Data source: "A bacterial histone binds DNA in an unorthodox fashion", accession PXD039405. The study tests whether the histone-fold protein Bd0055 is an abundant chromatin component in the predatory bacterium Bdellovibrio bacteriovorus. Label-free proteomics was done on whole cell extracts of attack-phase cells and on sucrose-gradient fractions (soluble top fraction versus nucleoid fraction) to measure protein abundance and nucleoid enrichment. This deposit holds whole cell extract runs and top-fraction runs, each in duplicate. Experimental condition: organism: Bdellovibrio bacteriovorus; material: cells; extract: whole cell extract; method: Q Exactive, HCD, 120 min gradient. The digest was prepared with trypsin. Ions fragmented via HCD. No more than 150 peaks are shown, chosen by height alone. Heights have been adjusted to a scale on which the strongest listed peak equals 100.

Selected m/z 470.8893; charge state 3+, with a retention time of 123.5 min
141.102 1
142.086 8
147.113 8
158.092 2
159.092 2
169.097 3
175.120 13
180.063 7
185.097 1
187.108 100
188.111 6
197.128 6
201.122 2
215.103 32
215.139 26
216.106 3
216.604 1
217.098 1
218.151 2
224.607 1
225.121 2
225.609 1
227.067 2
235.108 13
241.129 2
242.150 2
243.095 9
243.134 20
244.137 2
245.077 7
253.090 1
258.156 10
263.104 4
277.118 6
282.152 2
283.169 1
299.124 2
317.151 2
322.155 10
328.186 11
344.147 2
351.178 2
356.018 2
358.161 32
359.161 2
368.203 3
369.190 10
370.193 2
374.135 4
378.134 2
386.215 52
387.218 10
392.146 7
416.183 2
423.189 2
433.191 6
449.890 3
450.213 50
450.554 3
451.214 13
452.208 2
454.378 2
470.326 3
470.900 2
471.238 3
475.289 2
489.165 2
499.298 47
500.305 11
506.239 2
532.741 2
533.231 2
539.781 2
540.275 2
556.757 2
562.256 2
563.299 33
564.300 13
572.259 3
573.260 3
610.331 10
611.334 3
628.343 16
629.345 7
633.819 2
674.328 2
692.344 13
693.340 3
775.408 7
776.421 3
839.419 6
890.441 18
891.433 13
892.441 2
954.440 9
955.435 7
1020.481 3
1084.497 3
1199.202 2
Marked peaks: 158.092 (y1-NH3); 175.120 (y1); 187.108 (a2); 188.111 (a2 isotope); 215.103 (b2); 215.139 (int(LE-CO)); 216.106 (b2 isotope); 217.098 (y3-NH3 2+); 227.067 (int(ED-H2O)); 235.108 (int(DF-CO)); 242.150 (int(IQ)); 243.134 (int(LE)); 244.137 (int(LE) isotope); 245.077 (int(ED)); 258.156 (y2-CH4SO); 263.104 (int(DF)); 277.118 (int(FE)); 282.152 (y4 2+); 322.155 (y2); 328.186 (b3); 358.161 (int(LED)); 374.135 (int(EDF-H2O)); 386.215 (y3-CH4SO); 387.218 (y3-CH4SO isotope); 392.146 (int(EDF)); 433.191 (y3-NH3); 450.213 (y3); 451.214 (y3 isotope); 499.298 (y4-CH4SO); 500.305 (y4-CH4SO isotope); 533.231 (y8-H2O 2+); 563.299 (y4); 564.300 (y4 isotope); 572.259 (b5); 573.260 (b5 isotope); 628.343 (y5-CH4SO); 629.345 (y5-CH4SO isotope); 674.328 (y5-H2O); 692.344 (y5); 775.408 (y6-CH4SO); 839.419 (y6); 890.441 (y7-CH4SO); 954.440 (y7); 955.435 (y7 isotope)
Plausible peptides:
  DVLEDFEIQM(ox)R - 99%
Modifications: oxidation on M10
Calculated mass: 1409.6497 Da
Error: -2.6 ppm
Explained intensity: 79%
Residues the ladder does not order: D1-V2